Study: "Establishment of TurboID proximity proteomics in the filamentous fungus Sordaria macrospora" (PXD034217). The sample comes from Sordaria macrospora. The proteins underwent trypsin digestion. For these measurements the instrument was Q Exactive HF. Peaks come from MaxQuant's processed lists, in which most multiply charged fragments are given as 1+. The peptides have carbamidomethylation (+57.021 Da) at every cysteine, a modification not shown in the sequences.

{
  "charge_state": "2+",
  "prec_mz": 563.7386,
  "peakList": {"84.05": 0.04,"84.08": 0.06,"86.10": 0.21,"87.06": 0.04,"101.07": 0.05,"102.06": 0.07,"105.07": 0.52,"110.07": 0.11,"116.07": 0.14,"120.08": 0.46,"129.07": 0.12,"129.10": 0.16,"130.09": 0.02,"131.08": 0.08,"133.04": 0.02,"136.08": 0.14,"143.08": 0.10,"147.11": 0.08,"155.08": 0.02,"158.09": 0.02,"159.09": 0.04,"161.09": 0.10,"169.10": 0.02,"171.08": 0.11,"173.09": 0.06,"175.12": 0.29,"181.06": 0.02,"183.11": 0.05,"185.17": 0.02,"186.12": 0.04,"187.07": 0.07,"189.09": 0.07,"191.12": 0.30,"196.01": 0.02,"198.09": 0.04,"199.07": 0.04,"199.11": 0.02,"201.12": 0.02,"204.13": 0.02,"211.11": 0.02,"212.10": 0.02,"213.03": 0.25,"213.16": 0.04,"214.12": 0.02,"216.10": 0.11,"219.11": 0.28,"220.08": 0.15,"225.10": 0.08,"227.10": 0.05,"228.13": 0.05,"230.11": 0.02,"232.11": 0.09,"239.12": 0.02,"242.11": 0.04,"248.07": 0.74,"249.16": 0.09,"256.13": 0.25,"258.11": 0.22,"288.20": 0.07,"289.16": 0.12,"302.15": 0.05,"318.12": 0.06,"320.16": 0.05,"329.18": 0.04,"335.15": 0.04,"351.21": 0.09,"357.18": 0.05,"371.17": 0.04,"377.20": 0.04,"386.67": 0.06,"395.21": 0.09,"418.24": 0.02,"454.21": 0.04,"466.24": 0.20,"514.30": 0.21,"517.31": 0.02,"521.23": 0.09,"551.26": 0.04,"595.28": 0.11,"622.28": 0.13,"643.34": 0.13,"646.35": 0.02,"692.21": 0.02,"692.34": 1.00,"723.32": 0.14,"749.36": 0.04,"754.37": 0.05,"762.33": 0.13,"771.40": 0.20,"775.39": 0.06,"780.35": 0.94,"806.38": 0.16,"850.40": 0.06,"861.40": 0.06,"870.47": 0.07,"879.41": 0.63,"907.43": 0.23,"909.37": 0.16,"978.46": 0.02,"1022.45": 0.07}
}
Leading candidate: SCVGTTWCR (highly likely)
Elemental formula: C45H71N15O15S2; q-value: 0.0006; Source protein: Nitrite reductase [NAD(P)H] (SMACR_03842, A0A8S9A529); Protein positions: 515-523; Taxon: Sordaria macrospora; Observed mass: 1125.463 Da; Order taken from the database: S1-C2
Labelled peaks: 175.12 -> y1, 335.15 -> y2, 521.23 -> y3, 622.28 -> y4, 723.32 -> y5, 780.35 -> y6, 879.41 -> y7, 248.07 -> b2, 158.09 -> y1-NH3, 318.12 -> y2-NH3, 762.33 -> y6-H2O, 220.08 -> a2, 133.04 -> imm(C(cam)), 159.09 -> imm(W)